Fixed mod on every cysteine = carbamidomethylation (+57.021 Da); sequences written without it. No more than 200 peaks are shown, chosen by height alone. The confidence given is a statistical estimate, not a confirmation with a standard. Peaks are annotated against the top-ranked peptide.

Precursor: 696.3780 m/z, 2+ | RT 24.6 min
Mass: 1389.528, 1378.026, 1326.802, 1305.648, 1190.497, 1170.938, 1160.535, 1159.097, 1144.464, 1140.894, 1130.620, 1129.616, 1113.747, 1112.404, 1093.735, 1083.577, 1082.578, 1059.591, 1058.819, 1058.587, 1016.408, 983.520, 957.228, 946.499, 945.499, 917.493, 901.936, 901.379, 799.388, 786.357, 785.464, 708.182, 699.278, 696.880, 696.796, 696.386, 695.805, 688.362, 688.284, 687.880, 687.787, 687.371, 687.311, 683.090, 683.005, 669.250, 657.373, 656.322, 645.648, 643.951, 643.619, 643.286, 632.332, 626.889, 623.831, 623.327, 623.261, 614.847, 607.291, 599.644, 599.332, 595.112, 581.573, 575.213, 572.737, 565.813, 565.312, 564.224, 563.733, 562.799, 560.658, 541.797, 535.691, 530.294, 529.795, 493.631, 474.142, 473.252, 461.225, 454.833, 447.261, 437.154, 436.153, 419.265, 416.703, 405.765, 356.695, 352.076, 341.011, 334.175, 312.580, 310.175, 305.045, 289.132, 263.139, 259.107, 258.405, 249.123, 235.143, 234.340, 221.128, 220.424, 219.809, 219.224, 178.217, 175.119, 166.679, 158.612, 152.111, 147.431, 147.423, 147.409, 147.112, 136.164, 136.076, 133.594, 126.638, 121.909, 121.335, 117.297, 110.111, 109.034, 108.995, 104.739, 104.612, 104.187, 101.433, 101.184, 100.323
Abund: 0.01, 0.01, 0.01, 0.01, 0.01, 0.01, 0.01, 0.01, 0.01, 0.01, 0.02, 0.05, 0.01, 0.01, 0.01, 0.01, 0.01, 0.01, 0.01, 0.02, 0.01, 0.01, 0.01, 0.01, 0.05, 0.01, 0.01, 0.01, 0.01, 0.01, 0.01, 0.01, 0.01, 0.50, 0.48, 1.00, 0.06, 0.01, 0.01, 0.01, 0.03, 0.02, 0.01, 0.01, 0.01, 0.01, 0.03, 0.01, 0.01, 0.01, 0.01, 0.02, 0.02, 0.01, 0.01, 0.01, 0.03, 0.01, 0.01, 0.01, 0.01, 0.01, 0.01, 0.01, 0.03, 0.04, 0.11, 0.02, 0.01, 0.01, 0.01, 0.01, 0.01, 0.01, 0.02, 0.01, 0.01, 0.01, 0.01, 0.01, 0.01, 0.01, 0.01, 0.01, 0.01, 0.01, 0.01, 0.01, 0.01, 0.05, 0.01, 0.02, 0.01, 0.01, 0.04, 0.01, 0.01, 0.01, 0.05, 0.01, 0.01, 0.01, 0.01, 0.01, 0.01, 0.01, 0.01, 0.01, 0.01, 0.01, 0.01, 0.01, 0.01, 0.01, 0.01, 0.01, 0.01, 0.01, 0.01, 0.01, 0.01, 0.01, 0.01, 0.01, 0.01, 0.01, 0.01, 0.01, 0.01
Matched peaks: 565.31 is y9²⁺, 945.50 is y7, 1129.62 is y9, 235.14 is a2, 334.18 is b3, 565.81 is y9²⁺+i, 263.14 is b2, 657.37 is y5, 1058.59 is y8, 310.18 is y2, 529.80 is y8²⁺, 1130.62 is y9+i, 687.37 is precursor-H2O²⁺, 419.27 is a4, 1082.58 is b9, 946.50 is y7+i, 614.85 is y10²⁺, 136.08 is imm Y, 623.33 is b10²⁺, 785.46 is y6, 147.11 is y1, 541.80 is b9²⁺, 623.83 is b10²⁺+i, 447.26 is b4, 607.29 is b5, 530.29 is y8²⁺+i, 1083.58 is b9+i, 289.13 is internal CK, 473.25 is y7²⁺, 1059.59 is y8+i
Peptide call: YVAICKPLHYK - confident, 99%
Elemental formula: C66H102N16O15S; Monoisotopic mass: 1390.7431 Da; Intensity explained: 21%; Bonds covered: 8 of 10; Neutral mass: 1390.741 Da; Residues the ladder does not order: P7-H9

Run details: Conditions of this sample: run type: standard. Fragmented using HCD. Sample: chemically synthesised peptides.